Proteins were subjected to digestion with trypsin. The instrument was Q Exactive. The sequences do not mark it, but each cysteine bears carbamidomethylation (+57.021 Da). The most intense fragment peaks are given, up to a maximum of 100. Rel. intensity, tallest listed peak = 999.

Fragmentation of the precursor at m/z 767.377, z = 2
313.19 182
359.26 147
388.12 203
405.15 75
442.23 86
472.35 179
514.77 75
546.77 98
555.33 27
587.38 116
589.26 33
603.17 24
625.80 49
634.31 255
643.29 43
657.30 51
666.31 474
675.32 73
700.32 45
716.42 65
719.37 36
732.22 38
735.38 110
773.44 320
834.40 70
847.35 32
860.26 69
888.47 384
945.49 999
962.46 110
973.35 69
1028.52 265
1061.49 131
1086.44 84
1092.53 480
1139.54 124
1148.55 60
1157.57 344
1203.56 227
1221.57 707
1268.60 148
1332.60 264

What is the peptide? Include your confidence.
* ALQEM[Oxidation]GN[Deamidated]GEDLLVK (99%)

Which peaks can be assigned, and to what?
359.26 -> y3, 472.35 -> y4, 587.38 -> y5, 716.42 -> y6, 773.44 -> y7, 888.47 -> y8, 945.49 -> y9, 1092.53 -> y10, 546.77 -> y10^2+, 1221.57 -> y11, 675.32 -> y12^2+, 313.19 -> b3, 442.23 -> b4, 589.26 -> b5, 1028.52 -> y10-CH4SO, 514.77 -> y10-CH4SO^2+, 1157.57 -> y11-CH4SO, 1203.56 -> y11-H2O, 1332.60 -> y12-NH3, 666.31 -> y12-H2O^2+, 405.15 -> int(QEM[Oxidation])

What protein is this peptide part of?
Uncharacterized protein (C24_LOCUS1658, A0A5S9UQ30), residues 68 to 81 (shared; other genes: 3).

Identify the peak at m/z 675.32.
Peak m/z 675.32 -> y12^2+: the last 12 residues (QEMGNGEDLLVK), charge 2+.